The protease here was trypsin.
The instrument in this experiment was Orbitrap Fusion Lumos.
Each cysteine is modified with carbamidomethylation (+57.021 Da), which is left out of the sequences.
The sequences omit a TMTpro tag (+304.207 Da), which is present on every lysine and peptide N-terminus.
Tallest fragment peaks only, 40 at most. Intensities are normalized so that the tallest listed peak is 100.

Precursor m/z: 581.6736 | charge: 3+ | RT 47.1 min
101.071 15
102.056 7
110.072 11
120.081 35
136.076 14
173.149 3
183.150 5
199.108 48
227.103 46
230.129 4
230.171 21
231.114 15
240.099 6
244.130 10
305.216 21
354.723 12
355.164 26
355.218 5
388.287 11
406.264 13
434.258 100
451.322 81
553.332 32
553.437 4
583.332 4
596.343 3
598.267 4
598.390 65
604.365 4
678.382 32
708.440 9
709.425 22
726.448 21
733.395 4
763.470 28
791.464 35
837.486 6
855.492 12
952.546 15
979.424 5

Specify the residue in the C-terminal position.
Residue: lysine (K).

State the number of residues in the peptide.
9 residues in total.

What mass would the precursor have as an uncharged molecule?
Neutral mass = 3 × (m/z − 1.00728) = 1741.999 Da.

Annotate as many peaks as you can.
* 101.07 = immonium Q
* 102.06 = immonium E
* 120.08 = immonium F
* 199.11 = int(PE-28)
* 227.10 = int(PE)
* 305.22 = cleaved tag
* 355.16 = int(PEQ)
* 355.22 = y3-17(2+)
* 406.26 = a1
* 434.26 = b1
* 451.32 = y1
* 553.33 = a2
* 598.39 = y2
* 678.38 = b3
* 708.44 = y3-18
* 709.43 = y3-17
* 726.45 = y3
* 763.47 = a4
* 791.46 = b4
* 837.49 = y4-18
* 855.49 = y4
* 952.55 = y5

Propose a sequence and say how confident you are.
{"EFPIPEQFK": "99%"}

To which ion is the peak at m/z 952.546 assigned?
The signal at m/z 952.546 is annotated y5: the last 5 residues (PEQFK), charge 1+.

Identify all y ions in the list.
y1, y2, y3, y4 and y5.

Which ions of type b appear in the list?
b1, b3 and b4.

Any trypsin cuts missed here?
No site was missed.